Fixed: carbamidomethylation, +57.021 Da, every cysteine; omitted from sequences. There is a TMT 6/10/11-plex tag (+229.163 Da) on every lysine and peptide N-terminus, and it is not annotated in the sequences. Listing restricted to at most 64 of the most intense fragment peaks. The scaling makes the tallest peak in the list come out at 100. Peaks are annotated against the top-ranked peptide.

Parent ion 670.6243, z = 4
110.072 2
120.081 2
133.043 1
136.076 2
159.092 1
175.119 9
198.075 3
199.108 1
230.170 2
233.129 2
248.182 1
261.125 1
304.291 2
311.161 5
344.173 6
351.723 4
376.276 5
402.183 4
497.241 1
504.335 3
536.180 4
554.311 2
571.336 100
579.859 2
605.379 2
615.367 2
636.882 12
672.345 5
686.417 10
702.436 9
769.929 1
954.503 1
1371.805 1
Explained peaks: y1 = 376.276, y2 = 504.335, y3 = 605.379, y4 = 702.436, y4^2+ = 351.723, b6^2+ = 579.859, b7^2+ = 636.882, b8^2+ = 686.417, internal-PT = 199.108, internal-PY-CO = 233.129, internal-PY = 261.125, internal-PYCD = 536.180, immonium C(cam) = 133.043, immonium Y = 136.076, tag ion = 230.170
Proposed peptide: KDLLTENVPYCDAPTQK [0.90]
Backbone bonds with an ion: 7 of 16 | Neutral mass: 2678.468 Da

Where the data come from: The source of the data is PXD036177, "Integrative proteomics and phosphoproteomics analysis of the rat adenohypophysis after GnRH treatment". The sample was taken from Rattus norvegicus. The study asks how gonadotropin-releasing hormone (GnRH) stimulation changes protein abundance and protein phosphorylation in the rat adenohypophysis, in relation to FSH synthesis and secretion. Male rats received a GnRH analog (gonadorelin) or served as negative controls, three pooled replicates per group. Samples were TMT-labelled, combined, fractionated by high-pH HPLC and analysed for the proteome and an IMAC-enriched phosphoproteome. Conditions of this sample: material: adenohypophysis; multiplexed conditions: negative control and GnRH (gonadorelin) treated. Proteolysis: trypsin. Which instrument and fragmentation? Q Exactive HF and HCD.